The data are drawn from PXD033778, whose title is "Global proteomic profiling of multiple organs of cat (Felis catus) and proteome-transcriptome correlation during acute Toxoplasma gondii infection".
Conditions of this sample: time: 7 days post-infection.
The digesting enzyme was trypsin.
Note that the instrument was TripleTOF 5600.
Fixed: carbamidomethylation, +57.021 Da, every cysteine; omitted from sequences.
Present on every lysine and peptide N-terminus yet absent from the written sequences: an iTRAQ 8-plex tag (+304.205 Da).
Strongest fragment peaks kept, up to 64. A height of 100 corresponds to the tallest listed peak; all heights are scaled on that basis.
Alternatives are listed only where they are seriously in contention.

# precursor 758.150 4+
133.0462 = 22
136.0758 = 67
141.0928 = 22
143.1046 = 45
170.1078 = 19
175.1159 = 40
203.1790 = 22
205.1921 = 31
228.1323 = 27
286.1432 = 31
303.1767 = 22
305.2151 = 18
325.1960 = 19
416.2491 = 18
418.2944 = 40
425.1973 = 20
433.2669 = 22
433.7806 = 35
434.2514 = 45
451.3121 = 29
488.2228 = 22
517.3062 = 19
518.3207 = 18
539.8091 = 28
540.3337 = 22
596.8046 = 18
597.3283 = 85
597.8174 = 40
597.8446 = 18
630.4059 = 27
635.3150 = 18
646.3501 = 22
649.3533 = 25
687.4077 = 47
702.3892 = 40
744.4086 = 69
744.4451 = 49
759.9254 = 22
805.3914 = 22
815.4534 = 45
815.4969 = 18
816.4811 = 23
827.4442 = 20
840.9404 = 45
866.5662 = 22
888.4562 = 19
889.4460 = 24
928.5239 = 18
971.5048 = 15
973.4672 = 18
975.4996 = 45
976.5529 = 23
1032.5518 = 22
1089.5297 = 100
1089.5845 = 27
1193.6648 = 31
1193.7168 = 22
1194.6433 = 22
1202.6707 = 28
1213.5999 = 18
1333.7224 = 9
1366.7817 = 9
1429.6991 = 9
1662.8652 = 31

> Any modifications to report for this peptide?
None.

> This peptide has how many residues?
The peptide has 23 residues.

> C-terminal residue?
The residue is arginine (R).

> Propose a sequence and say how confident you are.
1. EKPDDPLNYFIGGCAGGLTLGAR, probability 0.99

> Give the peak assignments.
136.0758 imm Y | 175.1159 y1 | 228.1323 int(LN) | 303.1767 y3 | 433.7806 b2 2+ | 434.2514 b1 | 517.3062 y5 | 539.8091 b4 2+ | 597.3283 b5 2+ | 630.4059 y6 | 635.3150 int(PLNYF) | 687.4077 y7 | 702.3892 b7 2+ | 744.4451 y8 | 805.3914 y16-NH3 2+ | 815.4534 y9 | 840.9404 b9 2+ | 866.5662 b2 | 975.4996 y10 | 1089.5297 y12 | 1193.6648 b5 | 1662.8652 b9-H2O

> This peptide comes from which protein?
NADH dehydrogenase [ubiquinone] 1 alpha subcomplex subunit 11 (TAFA5, A0ABI7ZVF5), residues 169 to 191.

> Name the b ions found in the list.
b1, b2, b4, b5, b7 and b9.

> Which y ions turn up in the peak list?
y1, y3, y5, y6, y7, y8, y9, y10 and y12.

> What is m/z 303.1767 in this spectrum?
m/z 303.1767 is labelled y3, which refers to the last 3 residues (GAR), charge 1+.